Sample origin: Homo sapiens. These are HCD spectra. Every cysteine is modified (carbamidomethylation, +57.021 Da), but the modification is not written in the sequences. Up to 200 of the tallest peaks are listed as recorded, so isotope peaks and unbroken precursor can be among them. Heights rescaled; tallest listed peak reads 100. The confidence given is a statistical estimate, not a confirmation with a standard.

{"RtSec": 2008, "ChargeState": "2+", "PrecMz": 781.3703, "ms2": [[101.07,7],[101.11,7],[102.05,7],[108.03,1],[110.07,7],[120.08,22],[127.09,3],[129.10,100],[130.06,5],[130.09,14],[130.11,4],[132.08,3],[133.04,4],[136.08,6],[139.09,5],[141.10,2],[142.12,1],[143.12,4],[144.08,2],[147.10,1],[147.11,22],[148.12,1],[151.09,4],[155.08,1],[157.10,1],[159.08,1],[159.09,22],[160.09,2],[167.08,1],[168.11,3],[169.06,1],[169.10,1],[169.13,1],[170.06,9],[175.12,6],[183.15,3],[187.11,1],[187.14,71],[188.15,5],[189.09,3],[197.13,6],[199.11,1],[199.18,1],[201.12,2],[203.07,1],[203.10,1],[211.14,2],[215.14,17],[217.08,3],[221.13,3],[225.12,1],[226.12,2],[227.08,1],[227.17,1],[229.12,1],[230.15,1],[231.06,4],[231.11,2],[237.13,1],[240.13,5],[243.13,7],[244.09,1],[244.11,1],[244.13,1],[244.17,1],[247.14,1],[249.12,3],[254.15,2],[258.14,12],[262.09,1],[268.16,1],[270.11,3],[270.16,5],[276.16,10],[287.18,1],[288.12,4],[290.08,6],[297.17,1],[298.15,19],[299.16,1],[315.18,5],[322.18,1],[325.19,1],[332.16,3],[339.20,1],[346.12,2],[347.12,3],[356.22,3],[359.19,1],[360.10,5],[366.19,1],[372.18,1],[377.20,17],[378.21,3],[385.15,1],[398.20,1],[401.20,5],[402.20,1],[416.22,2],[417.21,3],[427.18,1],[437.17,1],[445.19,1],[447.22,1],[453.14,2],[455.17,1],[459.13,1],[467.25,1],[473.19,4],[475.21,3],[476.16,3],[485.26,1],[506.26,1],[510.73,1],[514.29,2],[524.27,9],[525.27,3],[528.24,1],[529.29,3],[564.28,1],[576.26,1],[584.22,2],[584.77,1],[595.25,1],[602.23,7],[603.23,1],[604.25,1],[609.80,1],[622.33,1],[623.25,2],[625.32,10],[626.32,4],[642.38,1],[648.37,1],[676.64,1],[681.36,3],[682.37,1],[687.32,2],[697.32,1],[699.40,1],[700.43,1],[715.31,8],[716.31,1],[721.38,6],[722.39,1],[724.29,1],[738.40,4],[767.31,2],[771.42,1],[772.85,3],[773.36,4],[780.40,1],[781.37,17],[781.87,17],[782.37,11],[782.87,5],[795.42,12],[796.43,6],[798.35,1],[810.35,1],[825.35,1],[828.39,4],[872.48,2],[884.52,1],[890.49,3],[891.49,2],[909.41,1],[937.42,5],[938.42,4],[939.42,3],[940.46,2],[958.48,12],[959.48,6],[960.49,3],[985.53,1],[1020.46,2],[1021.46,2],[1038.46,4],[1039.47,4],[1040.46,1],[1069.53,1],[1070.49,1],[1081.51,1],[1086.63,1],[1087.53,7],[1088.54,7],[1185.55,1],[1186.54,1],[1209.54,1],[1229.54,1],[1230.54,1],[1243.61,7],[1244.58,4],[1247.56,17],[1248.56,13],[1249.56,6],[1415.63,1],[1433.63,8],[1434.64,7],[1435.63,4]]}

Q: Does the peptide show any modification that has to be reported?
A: Negative.

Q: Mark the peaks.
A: 147.11 = y1, 276.16 = y2, 377.20 = y3, 524.27 = y4, 625.32 = y5, 738.40 = y6, 795.42 = y7, 958.48 = y8, 1087.53 = y9, 1247.56 = y10, 1433.63 = y11, 315.18 = b2, 475.21 = b3, 604.25 = b4, 767.31 = b5, 937.42 = b7, 1038.46 = b8, 1185.55 = b9, 1415.63 = b11, 129.10 = y1-H2O, 130.09 = y1-NH3, 258.14 = y2-H2O, 359.19 = y3-H2O, 506.26 = y4-H2O, 721.38 = y6-NH3, 1069.53 = y9-H2O, 1229.54 = y10-H2O, 1230.54 = y10-NH3, 297.17 = b2-H2O, 298.15 = b2-NH3, 1020.46 = b8-H2O, 510.73 = b8-H2O^2, 101.11 = a1, 287.18 = a2, 447.22 = a3, 576.26 = a4, 772.85 = prec-NH3^2, 781.37 = prec^2, 453.14 = internal-CEY, 476.16 = internal-WCE, 102.05 = E immonium, 120.08 = F immonium, 133.04 = C(cam) immonium, 136.08 = Y immonium, 159.09 = W immonium, 130.11 = y1-H2O isotope, 148.12 = y1 isotope, 160.09 = W immonium isotope, 299.16 = b2-NH3 isotope, 378.21 = y3 isotope, 525.27 = y4 isotope, 626.32 = y5 isotope, 722.39 = y6-NH3 isotope, 773.36 = prec-NH3^2 isotope, 781.87 = prec^2 isotope, 782.37 = prec^2 2nd isotope, 782.87 = prec^2 3rd isotope, 796.43 = y7 isotope, 938.42 = b7 isotope, 939.42 = b7 2nd isotope, 959.48 = y8 isotope, 960.49 = y8 2nd isotope, 1021.46 = b8-H2O isotope, 1039.47 = b8 isotope, 1040.46 = b8 2nd isotope, 1088.54 = y9 isotope, 1248.56 = y10 isotope, 1249.56 = y10 2nd isotope, 1434.64 = y11 isotope, 1435.63 = y11 2nd isotope

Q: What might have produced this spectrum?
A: {"KWCEYGLTFTEK": "near certain"}

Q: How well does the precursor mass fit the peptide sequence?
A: The m/z calculates to 781.3714, so the error is -1.4 ppm.

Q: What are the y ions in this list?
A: y1, y2, y3, y4, y5, y6, y7, y8, y9, y10 and y11.

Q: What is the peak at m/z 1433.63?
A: What appears at m/z 1433.63 is y11, namely the last 11 residues (WCEYGLTFTEK), charge 1+.